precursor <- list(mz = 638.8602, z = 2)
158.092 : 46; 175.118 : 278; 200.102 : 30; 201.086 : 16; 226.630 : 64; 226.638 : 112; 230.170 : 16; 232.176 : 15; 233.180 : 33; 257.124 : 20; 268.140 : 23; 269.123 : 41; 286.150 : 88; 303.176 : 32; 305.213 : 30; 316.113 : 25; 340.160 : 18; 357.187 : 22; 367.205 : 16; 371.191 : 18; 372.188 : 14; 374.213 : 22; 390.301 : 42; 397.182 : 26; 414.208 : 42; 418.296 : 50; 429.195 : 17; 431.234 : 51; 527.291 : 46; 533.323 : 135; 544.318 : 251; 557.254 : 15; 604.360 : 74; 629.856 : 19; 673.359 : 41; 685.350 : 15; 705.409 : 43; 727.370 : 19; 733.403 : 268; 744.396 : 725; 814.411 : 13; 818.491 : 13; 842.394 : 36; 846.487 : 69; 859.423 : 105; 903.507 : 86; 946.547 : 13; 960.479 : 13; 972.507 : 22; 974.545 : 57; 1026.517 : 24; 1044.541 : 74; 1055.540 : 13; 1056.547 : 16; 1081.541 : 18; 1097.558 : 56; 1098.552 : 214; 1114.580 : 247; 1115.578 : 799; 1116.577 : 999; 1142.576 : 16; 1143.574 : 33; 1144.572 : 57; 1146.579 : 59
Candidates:
1. (+304.21)-LDAELGAQR (0.99)
PTMs: a TMTpro tag on the N-terminus; Calculated monoisotopic mass: 1275.7108 Da; Matched intensity: 48%; Bond coverage: 8 of 8; Source protein: Synemin (Synm, Q70IV5); Position in protein: 109-117; Taxon: Mus musculus; Residues whose order the peaks leave open: none
Peak assignments: 175.118 (y1), 303.176 (y2), 374.213 (y3), 431.234 (y4), 544.318 (y5), 673.359 (y6), 744.396 (y7), 859.423 (y8), 418.296 (b1), 533.323 (b2), 604.360 (b3), 733.403 (b4), 846.487 (b5), 903.507 (b6), 974.545 (b7), 158.092 (y1-NH3), 286.150 (y2-NH3), 357.187 (y3-NH3), 414.208 (y4-NH3), 527.291 (y5-NH3), 727.370 (y7-NH3), 842.394 (y8-NH3), 390.301 (a1), 705.409 (a4), 818.491 (a5), 946.547 (a7), 629.856 (prec-H2O++), 200.102 (int AQ), 201.086 (int AE), 257.124 (int GAQ), 316.113 (int DAE), 371.191 (int AELG), 429.195 (int DAEL), 305.213 (cleaved tag)

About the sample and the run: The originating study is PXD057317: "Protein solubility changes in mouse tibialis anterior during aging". organism=Mus musculus. Sample details: material: tibialis anterior muscle; fraction: 54. Protease for the digest: trypsin. Spectra were recorded on Orbitrap Exploris 480 using HCD fragmentation.